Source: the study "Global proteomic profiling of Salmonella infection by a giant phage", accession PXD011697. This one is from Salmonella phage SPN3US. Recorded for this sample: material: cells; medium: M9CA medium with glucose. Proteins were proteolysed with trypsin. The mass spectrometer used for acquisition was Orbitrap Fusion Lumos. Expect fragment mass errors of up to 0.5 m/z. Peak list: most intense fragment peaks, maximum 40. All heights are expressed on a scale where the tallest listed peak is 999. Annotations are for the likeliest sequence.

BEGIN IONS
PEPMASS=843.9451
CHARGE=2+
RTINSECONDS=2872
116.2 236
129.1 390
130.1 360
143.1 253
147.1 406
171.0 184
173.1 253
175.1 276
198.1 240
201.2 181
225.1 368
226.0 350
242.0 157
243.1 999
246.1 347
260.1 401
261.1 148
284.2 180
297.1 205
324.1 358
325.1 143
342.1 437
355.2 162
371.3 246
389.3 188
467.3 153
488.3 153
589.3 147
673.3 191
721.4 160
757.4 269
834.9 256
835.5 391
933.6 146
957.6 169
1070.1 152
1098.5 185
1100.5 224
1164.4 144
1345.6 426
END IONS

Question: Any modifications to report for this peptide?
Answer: Yes, methylation on E13.

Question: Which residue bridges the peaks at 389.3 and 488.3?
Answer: They sit 99.0 apart, and that matches valine (V) (residue mass 99.1).

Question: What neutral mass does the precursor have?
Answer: The expression (m/z − 1.00728) × 2 evaluates to 1685.876 Da.

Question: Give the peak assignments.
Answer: 147.1: y_1, 246.1: y_2, 389.3: y_3, 488.3: y_4, 589.3: y_5, 1345.6: y_12, 243.1: b_2, 342.1: b_3, 673.3: b_6, 1098.5: b_10, 721.4: b_13++, 129.1: y_1-H2O, 371.3: y_3-H2O, 225.1: b_2-H2O, 324.1: b_3-H2O, 834.9: parent-H2O++

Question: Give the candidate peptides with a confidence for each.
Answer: QNVPSFRPGDTVE(me)VK (prob. 0.90)

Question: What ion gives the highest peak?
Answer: The peak at m/z 243.1 comes from b_2, that is, the first 2 residues (QN), charge 1+.

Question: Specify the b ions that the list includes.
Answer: b2, b3, b6, b10 and b13.

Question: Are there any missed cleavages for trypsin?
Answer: Zero.

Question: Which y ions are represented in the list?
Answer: y1, y2, y3, y4, y5 and y12.